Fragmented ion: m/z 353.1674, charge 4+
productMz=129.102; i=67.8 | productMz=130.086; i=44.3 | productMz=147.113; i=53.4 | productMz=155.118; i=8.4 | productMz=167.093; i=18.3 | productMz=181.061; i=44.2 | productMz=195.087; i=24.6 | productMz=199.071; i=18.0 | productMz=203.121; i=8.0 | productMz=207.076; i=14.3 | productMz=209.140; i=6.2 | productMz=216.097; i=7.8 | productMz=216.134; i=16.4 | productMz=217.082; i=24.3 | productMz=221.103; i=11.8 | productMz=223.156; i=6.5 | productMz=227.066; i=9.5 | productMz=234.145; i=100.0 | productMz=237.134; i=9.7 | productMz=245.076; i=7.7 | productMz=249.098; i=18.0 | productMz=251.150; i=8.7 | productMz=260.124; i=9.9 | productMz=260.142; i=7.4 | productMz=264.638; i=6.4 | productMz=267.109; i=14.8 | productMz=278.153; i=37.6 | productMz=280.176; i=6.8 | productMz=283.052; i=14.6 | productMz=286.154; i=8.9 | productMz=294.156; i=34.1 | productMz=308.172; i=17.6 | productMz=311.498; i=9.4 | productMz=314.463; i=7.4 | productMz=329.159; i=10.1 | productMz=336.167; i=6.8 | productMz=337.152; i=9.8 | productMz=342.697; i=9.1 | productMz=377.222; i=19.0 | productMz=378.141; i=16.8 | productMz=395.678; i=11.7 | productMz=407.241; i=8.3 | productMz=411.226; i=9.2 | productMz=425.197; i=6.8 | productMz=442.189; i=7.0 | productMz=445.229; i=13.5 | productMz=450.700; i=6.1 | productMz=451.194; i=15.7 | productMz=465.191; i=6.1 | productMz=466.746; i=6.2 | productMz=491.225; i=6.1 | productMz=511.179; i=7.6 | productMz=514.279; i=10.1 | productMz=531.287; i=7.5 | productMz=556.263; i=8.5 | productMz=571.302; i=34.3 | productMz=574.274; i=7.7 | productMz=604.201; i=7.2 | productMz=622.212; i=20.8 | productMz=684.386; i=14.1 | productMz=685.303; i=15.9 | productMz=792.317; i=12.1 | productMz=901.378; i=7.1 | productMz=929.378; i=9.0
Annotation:
147.113: y1
278.153: y2
377.222: y3
514.279: y4
571.302: y5
286.154: y5++
684.386: y6
342.697: y6++
411.226: y7++
216.097: b2
129.102: y1-H2O
130.086: y1-NH3
260.142: y2-H2O
466.746: y8-H2O++
199.071: b2-NH3
294.156: int. GHV
308.172: int. HIG
407.241: int. IGHV
425.197: int. GHVM
445.229: int. HIGH
511.179: int. DEEH
Putative peptide: SQDEEHIGHVMK
Estimated probability: 99%
Other possibilities: none found
PTMs: none; Precursor error: -0.0 ppm; Intensity explained: 42%; Bond coverage: 8 of 11; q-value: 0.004; Protein: Uncharacterized protein (NVIE_010650, A0A060HNZ6); Protein positions: 109-120

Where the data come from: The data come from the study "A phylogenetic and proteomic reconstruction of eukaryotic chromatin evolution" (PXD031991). Sample conditions: organism: Acanthamoeba castellanii; extract: acid-extracted histones. The protease used was trypsin. How were the spectra acquired? On Orbitrap Fusion Lumos, using HCD.